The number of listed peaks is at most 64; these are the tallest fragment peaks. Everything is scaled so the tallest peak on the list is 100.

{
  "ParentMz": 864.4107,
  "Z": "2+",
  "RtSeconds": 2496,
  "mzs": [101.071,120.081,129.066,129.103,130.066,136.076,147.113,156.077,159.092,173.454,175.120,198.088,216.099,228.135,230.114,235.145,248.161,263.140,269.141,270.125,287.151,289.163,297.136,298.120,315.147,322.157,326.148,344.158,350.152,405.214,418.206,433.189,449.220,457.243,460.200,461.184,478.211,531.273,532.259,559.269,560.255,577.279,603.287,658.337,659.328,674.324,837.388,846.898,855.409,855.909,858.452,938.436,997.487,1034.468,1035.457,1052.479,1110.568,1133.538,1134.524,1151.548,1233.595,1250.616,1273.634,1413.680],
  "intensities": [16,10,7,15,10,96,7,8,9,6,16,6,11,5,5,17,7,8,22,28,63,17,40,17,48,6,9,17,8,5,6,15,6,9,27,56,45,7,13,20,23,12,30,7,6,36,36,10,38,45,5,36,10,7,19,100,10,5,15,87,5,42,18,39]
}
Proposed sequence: QWYVVNTYAGQENR
How sure: 0.99
Mods: none
Formula: C77H110N22O24
Monoisotopic mass: 1726.8063 Da
Bonds covered: 11 of 13
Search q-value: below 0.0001
Residues whose order the peaks leave open: Q1-W2, G10-Q11
Labelled peaks: 101.071: a1, 129.066: internal-AG, 136.076: immonium Y, 159.092: immonium W, 175.120: y1, 198.088: internal-NT-18, 216.099: internal-NT, 235.145: internal-YV-28, 263.140: internal-YV, 287.151: a2, 289.163: y2, 297.136: b2-18, 298.120: b2-17, 315.147: b2, 322.157: internal-WY-28, 350.152: internal-WY, 418.206: y3, 449.220: internal-WYV, 460.200: b3-18, 461.184: b3-17, 478.211: b3, 559.269: b4-18, 560.255: b4-17, 577.279: b4, 603.287: y5, 658.337: b5-18, 674.324: y6, 837.388: y7, 855.409: parent-18^2, 855.909: parent-18^2 isotope, 938.436: y8, 1034.468: y9-18, 1035.457: y9-17, 1052.479: y9, 1133.538: y10-18, 1134.524: y10-17, 1151.548: y10, 1233.595: y11-17, 1250.616: y11, 1413.680: y12

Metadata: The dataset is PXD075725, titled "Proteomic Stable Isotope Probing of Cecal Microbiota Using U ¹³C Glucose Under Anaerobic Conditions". Sample conditions: organism: mouse cecal microbiota; treatment: 100% U-13C glucose labelling; medium: deoxygenated M9 medium with 0.3 g/L sodium thioglycolate; setting: anaerobic incubation. The protease used was trypsin. Fragment spectra were generated by HCD and measured on Orbitrap Fusion Lumos.